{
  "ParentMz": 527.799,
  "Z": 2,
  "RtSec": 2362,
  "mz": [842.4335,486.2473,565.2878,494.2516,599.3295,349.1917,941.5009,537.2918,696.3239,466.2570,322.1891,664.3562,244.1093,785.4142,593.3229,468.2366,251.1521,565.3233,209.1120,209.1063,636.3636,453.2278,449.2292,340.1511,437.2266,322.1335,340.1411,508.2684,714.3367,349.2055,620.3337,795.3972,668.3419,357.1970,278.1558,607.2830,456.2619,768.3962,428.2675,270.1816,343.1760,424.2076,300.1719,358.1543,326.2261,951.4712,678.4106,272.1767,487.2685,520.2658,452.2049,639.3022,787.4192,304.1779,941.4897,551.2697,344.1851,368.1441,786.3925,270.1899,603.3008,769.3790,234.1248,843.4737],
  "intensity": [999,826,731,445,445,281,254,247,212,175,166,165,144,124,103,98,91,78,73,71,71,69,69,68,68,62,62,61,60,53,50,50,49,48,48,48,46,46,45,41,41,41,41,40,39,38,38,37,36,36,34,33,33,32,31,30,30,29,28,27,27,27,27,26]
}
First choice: LVGWLHAMK [99%]
Modifications: none
Molecular formula: C50H79N13O10S
Theoretical neutral mass: 1053.5794 Da
Intensity explained: 56%
Cleavages seen: 7 of 8
Measured neutral mass: 1053.583 Da
Ion assignments:
278.1558	y(2)
349.1917	y(3)
486.2473	y(4)
599.3295	y(5)
300.1719	y(5)^2
785.4142	y(6)
842.4335	y(7)
941.5009	y(8)
270.1816	b(3)
456.2619	b(4)
468.2366	y(4)-H2O
768.3962	y(6)-NH3
428.2675	a(4)
244.1093	internal GW
251.1521	internal LH
322.1891	internal LHA
343.1760	internal VGW
453.2278	internal LHAM
494.2516	internal GWLH
508.2684	internal WLHA

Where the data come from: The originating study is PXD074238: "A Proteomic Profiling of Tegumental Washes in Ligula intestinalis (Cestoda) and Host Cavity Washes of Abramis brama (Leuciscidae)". Washes in PBS with protease inhibitors; SDS lysis, TCEP reduction, chloroacetamide alkylation, S-Trap trypsin digestion; nano-LC on Aurora C18 column, 70-min gradient; timsTOF Pro positive-mode DDA-PASEF. Experimental condition: extract: PBS wash with protease inhibitors. Enzymatic digestion was performed using trypsin. The data come from timsTOF Pro.